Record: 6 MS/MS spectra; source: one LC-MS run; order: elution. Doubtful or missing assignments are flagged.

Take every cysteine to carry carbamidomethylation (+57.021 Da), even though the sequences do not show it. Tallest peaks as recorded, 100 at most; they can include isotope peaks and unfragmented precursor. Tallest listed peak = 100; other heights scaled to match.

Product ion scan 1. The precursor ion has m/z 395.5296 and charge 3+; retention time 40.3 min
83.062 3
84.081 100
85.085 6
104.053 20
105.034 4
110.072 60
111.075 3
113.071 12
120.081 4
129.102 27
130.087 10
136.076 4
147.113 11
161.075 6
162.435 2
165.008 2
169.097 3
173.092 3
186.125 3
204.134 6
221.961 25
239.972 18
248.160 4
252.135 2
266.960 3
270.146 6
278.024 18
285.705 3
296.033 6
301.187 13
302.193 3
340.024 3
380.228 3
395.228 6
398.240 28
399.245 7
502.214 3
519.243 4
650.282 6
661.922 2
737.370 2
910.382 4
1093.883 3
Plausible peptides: {"KGMMAMHPPGK": "99%"}
Monoisotopic mass: 1183.5664 Da
Peak labels:
84.08: imm K-NH3
85.09: imm K-NH3 13C
104.05: imm M
110.07: imm H
111.08: imm H 13C
129.10: y1-H2O
130.09: y1-NH3
147.11: y1
169.10: b2-NH3
186.13: b2
204.13: y2
252.14: internal-PPG
301.19: y3
302.19: y3 13C
380.23: y4-H2O
398.24: y4
399.25: y4 13C
502.21: b5-NH3
519.24: b5
650.28: b6

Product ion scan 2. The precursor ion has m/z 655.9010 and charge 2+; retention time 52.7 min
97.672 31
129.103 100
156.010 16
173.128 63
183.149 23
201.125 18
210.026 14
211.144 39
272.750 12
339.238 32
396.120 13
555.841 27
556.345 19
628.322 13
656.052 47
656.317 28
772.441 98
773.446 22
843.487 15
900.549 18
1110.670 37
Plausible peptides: {"TVPLKPQRPFK": "90%"}
Monoisotopic mass: 1309.7870 Da
Source protein: pyruvate dehydrogenase (acetyl-transferring) (LtaPh_1813400, A0A640KF87)
Peak labels:
129.10: y1-H2O
173.13: a2
183.15: internal-PL-CO
201.13: b2
211.14: internal-PL
339.24: internal-PLK
555.84: y9^2
556.35: y9^2 13C
772.44: y6
773.45: y6 13C
900.55: y7
1110.67: y9

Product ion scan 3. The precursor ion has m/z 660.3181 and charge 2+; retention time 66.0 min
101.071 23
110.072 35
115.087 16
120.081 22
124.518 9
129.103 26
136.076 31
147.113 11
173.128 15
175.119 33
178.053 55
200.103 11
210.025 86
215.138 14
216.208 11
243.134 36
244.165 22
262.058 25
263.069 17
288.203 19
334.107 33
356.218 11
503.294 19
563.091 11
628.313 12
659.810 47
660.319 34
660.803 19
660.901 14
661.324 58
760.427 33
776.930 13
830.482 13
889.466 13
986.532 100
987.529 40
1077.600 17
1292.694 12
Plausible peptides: {"ADM(ox)PESAVLNTR": "90%"}
Monoisotopic mass: 1318.6187 Da
Source protein: Uncharacterized protein (LtaPh_2900400, A0A640KKK9)
Peak labels:
175.12: y1
334.11: b3
503.29: y4
660.32: parent^2
760.43: y7
889.47: y8
986.53: y9
987.53: y9 13C

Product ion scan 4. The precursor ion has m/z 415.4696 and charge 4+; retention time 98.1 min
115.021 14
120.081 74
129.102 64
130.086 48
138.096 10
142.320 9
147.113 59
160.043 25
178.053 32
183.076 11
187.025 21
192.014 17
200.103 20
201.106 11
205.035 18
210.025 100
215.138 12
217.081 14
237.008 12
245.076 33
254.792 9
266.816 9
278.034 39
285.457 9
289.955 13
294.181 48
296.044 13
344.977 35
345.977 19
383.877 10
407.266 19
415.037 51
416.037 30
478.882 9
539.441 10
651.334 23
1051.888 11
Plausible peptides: {"AQKHPMTTLDELFK": "90%"}
Monoisotopic mass: 1657.8498 Da
Source protein: pyruvate dehydrogenase (acetyl-transferring) (LtaPh_1813400, A0A640KF87)
Peak labels:
120.08: imm F
129.10: y1-H2O
130.09: y1-NH3
147.11: y1
183.08: b2-NH3
200.10: b2
294.18: y2
407.27: y3
651.33: y5

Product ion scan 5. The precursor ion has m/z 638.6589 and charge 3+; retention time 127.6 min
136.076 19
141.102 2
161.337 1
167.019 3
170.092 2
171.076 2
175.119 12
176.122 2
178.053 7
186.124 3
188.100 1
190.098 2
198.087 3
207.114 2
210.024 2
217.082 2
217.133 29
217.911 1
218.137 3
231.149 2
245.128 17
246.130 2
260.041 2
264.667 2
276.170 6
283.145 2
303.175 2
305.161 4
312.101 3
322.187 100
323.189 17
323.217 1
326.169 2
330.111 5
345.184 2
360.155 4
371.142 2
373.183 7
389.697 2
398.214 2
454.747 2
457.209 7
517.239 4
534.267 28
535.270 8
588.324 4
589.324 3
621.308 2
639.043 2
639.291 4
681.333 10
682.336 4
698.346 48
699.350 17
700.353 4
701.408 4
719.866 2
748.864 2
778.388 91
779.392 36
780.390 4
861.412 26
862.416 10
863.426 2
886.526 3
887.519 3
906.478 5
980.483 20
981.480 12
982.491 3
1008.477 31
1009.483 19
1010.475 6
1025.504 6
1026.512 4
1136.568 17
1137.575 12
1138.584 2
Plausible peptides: {"SERPLDYFKPFPDFR": "99%"}
Monoisotopic mass: 1912.9472 Da
Source protein: Uncharacterized protein (LtaPh_2719700, A0A640KKQ5)
Peak labels:
136.08: imm Y
175.12: y1
176.12: y1 13C
217.08: b2
217.13: internal-PF-CO
218.14: internal-PF-CO 13C
245.13: internal-PF
246.13: internal-PF 13C
276.17: internal-FK
305.16: y2-NH3
322.19: y2
323.19: y2 13C
326.17: internal-PLD
345.18: a3
360.16: internal-FPD
373.18: b3
389.70: y6^2
457.21: internal-PFPD
517.24: y4-NH3
534.27: y4
535.27: y4 13C
681.33: y5
682.34: y5 13C
698.35: b6
699.35: b6 13C
700.35: b6 13C2
778.39: y6
779.39: y6 13C
780.39: y6 13C2
861.41: b7
862.42: b7 13C
863.43: b7 13C2
906.48: y7
980.48: a8
981.48: a8 13C
982.49: a8 13C2
1008.48: b8
1009.48: b8 13C
1136.57: b9
1137.58: b9 13C
1138.58: b9 13C2

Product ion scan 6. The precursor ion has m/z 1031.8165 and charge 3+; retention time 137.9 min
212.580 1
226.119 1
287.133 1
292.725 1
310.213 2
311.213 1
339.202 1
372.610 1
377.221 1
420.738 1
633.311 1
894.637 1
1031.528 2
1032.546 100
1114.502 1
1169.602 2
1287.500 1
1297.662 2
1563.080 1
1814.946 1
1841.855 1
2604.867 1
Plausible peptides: {"GAPLMYSAALYDPEMWGAHLDALENTTR": "60%", "something unlisted": "40%"}
Peak labels:
226.12: b3
311.21: a4
339.20: b4
377.22: y3
633.31: b6
1169.60: y10
1297.66: y12

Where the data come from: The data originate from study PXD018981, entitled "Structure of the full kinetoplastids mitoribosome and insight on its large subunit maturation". The study's record names Leishmania tarentolae and Trypanosoma cruzi cruzi. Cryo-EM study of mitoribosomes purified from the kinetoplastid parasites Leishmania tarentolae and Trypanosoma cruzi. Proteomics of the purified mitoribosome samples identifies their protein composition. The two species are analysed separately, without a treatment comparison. Proteins precipitated in cold ammonium acetate/methanol, digested with trypsin, analysed by nanoLC-MS/MS on a Q Exactive Plus with EASY-nanoLC 1000, label-free. The peptides result from digestion with trypsin.